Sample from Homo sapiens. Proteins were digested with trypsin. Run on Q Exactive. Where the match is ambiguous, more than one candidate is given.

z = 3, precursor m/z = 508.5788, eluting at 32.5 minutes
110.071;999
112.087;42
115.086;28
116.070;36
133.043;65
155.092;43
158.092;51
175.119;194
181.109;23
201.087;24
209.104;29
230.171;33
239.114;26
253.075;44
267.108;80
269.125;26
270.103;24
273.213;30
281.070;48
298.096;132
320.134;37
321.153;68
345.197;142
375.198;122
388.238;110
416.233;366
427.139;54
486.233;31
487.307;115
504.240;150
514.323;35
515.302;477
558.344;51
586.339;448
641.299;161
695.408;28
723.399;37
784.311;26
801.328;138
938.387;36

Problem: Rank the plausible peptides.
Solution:
1. (tmt)-DAVAHC(cam)HEAER (0.99)

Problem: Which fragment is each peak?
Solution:
ion	m/z
y1	175.119
y3	375.198
y4	504.240
y5	641.299
y5++	321.153
y6	801.328
y7	938.387
b1	345.197
b2	416.233
b3	515.302
b4	586.339
b5	723.399
y1-NH3	158.092
y4-H2O	486.233
y6-NH3	784.311
a2	388.238
a3	487.307
a4	558.344
internal-AH-CO	181.109
internal-EA	201.087
internal-AH	209.104
internal-HE-CO	239.114
internal-HE	267.108
internal-HC(cam)-CO	270.103
internal-HC(cam)	298.096
internal-C(cam)HE	427.139
immonium H	110.071
immonium R-NH3	112.087
immonium C(cam)	133.043
intact tag	230.171

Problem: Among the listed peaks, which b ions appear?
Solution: b1, b2, b3, b4 and b5.